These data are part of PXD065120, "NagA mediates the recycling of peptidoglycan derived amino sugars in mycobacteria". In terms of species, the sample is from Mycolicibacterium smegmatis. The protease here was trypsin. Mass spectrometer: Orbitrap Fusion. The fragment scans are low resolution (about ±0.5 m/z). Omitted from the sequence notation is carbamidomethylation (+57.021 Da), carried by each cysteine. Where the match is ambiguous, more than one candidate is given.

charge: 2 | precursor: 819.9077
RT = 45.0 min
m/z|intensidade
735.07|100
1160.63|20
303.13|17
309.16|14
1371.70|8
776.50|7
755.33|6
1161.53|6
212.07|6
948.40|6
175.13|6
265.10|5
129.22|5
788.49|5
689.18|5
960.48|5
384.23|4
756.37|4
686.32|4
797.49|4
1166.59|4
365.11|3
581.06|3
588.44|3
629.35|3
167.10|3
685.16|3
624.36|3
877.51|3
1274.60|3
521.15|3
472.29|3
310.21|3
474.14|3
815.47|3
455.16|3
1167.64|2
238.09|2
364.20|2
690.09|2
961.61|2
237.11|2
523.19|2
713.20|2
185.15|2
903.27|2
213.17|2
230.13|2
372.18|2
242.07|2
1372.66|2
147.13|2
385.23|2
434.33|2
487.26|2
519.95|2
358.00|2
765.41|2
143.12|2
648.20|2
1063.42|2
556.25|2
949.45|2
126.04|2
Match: GLPPNPDATSTGLDGAR (99%)
Formula: C68H111N21O26; Mass error: -0.0 ppm; Intensity explained: 58%; Species: Mycolicibacterium smegmatis; Measured neutral mass: 1637.801 Da; Residues whose order the peaks leave open: G1-L2, G12-D14, G15-A16
What each peak is:
y1+	175.13
y3+	303.13
y6+	588.44
y7+	689.18
y8+	776.50
y9+	877.51
y10+	948.40
y11+	1063.42
y12+	1160.63
y13+	1274.60
y14+	1371.70
y14++	686.32
y15++	735.07
b4+	365.11
a2+	143.12
y7+ M+1	690.09
y10+ M+1	949.45
y12+ M+1	1161.53
y14+ M+1	1372.66